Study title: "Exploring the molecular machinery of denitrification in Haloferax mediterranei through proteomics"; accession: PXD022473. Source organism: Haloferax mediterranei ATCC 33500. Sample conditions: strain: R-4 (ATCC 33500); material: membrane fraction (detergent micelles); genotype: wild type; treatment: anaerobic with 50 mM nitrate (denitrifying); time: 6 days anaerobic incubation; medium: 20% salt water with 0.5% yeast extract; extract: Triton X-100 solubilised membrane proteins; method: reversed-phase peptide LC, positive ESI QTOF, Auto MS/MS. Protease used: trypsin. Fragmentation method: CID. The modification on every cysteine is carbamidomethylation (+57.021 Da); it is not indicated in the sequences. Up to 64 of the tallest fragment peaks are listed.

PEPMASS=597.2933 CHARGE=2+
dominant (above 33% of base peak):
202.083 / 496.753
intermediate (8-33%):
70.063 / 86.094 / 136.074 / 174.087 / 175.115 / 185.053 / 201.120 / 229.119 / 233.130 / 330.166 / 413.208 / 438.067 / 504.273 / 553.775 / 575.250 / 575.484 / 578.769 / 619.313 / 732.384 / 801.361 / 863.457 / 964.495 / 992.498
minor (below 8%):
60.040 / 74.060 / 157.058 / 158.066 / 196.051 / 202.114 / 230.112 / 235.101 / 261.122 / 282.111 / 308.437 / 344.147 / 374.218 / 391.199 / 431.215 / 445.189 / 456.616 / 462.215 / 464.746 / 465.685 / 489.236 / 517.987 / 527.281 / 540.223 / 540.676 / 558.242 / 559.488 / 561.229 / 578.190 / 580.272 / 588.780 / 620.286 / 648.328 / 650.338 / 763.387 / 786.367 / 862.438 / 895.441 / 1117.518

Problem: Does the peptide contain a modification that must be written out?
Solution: No, none to report.

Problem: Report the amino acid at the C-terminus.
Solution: Arginine, i.e. R.

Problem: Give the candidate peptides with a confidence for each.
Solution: SNPYLDITDR - 0.99

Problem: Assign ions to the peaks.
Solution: P immonium at 70.06, T immonium at 74.06, L/I immonium at 86.09, Y immonium at 136.07, a2 at 174.09, y1 at 175.12, b2-NH3 at 185.05, int(LD-CO) at 201.12, b2 at 202.08, int(LD) at 229.12, int(PY) at 261.12, b3-NH3 at 282.11, int(DIT) at 330.17, y3 at 391.20, int(DITD) at 445.19, y8^2+ at 496.75, y4 at 504.27, y9^2+ at 553.78, b5-NH3 at 558.24, precursor-NH3^2+ at 588.78, y5 at 619.31, y6 at 732.38, b7-NH3 at 786.37, y7 at 895.44, y8 at 992.50

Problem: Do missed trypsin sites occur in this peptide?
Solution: No site was missed.

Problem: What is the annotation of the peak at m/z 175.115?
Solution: That's y1 at m/z 175.115, in other words the last residue (R), charge 1+.